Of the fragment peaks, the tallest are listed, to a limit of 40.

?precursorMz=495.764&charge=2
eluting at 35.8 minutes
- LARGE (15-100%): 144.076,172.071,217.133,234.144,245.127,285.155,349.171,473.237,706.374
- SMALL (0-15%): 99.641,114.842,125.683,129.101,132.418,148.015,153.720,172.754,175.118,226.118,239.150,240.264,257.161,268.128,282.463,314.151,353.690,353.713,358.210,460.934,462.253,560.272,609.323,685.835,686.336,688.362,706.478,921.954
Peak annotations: y2 (234.144) | y3 (349.171) | y4 (462.253) | y5 (609.323) | y6 (706.374) | y6^2 (353.690) | b2 (172.071) | b3 (285.155) | y1-H2O (129.101) | y6-H2O (688.362) | b3-NH3 (268.128) | a2 (144.076) | a3 (257.161) | internal PF-CO (217.133) | internal PF (245.127) | internal IPF (358.210) | internal PFLD (473.237) | internal PFLDS (560.272)
Peptide: NGIPFLDSK (99%)
Elemental formula: C45H71N11O14
Monoisotopic mass: 989.5182 Da
Intensity explained: 81%
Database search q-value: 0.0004
Protein match: Alpha-2-macroglobulin domain protein (Fjoh_0415, A5FMW7)
Observed mass: 989.513 Da
Stretches of unproven order: N1-G2, S8-K9

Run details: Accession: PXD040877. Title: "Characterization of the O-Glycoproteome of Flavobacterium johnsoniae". Sample source (organism): Flavobacterium johnsoniae UW101. Sample conditions: strain: UW101; material: soluble fraction; extract: SDS-PAGE gel bands, trypsin digest. Digested with trypsin. The data come from Orbitrap Fusion Lumos.